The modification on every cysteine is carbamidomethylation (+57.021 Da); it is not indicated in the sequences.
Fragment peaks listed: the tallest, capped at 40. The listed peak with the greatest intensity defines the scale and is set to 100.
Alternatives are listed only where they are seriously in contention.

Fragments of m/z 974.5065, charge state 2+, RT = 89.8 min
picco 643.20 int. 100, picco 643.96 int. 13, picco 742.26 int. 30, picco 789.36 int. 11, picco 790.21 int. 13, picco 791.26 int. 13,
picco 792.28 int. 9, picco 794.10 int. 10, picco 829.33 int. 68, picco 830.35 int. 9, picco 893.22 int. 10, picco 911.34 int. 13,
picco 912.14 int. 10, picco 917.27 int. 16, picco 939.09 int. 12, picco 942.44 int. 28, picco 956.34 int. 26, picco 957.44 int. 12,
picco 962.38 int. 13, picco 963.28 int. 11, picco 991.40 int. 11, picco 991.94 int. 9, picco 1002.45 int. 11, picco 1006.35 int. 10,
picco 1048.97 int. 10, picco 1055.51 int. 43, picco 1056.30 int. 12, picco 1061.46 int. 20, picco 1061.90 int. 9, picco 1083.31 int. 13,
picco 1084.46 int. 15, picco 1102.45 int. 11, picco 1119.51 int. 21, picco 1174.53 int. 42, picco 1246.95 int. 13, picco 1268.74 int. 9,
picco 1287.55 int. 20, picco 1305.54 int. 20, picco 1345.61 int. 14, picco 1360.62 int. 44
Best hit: YGIGSDSNVLISVPEELR (90%)
Chemical formula: C85H138N22O30; Mass error: +1.8 ppm; Matched intensity: 50%; Backbone bonds with an ion: 7 of 17; Neutral mass: 1946.998 Da
Interpreted peaks: 643.20: y5+, 829.33: y7+, 1055.51: y9+, 742.26: y6+, 942.44: y8+, 1119.51: b11+, 1287.55: b13-H2O+, 1305.54: b13+, 1102.45: b11-NH3+, 1006.35: b10+, 893.22: b9+, 794.10: b8+, 830.35: y7+ isotope, 1268.74: y11+

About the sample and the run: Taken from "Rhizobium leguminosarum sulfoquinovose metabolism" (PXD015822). organism=Rhizobium cf. leguminosarum. Sample details: material: whole cell lysate; treatment: sulfoquinovose. The protease used was trypsin. Precursors were fragmented using CID; instrument: LTQ Orbitrap Elite. Fragment tolerance: 0.5 m/z.